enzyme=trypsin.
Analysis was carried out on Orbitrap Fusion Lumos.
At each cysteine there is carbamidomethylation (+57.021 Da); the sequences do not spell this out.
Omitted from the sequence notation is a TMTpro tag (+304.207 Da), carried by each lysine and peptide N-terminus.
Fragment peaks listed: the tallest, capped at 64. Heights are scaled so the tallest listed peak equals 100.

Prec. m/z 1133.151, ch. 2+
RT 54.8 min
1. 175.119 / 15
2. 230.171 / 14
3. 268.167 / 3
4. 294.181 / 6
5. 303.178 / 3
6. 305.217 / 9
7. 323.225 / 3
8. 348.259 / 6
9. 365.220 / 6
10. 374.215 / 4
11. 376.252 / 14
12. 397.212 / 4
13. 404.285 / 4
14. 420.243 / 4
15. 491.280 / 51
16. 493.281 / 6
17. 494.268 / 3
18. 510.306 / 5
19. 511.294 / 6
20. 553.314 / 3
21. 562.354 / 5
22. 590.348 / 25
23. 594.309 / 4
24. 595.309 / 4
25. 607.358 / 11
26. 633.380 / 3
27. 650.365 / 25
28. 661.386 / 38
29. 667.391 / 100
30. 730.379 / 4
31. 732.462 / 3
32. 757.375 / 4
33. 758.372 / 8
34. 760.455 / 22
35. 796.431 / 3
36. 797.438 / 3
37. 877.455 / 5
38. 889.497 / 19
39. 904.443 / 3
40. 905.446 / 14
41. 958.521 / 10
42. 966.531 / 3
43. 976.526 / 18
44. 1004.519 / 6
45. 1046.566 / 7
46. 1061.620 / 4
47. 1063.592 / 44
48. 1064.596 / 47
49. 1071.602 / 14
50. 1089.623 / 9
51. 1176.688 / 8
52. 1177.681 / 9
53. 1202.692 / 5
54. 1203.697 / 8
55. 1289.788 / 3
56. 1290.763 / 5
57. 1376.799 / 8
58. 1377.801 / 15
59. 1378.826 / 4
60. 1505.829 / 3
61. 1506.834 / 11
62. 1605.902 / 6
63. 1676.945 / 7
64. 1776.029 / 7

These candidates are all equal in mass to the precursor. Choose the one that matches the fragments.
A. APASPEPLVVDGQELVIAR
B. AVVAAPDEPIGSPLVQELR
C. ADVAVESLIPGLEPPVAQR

C
Compare the matched b and y ions: 2 for A, 2 for B and 19 for C.

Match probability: 0.99
Fragment ions:
ion	m/z
y_6	667.391
b_2	491.280
y_10 M+1	1064.596
y_10	1063.592
b_4	661.386
b_3	590.348
y_6-NH3	650.365
b_5	760.455
b_6	889.497
b_7	976.526
y_1	175.119
b_1	376.252
b_8-H2O	1071.602
b_7-H2O	958.521
tag ion	305.217
b_8	1089.623
y_13	1376.799
b_9 M+1	1203.697
y_11	1176.688
y_10-NH3	1046.566
internal PPVA	365.220
internal PPVAQ	493.281
a_1	348.259
internal PPV	294.181
b_9	1202.692
a_3	562.354
internal PGLE	397.212
a_8	1061.620
y_3	374.215
a_5	732.462
internal IPG	268.167
y_14	1505.829
y_9	966.531
y_2	303.178
y_7	796.431
y_5-NH3	553.314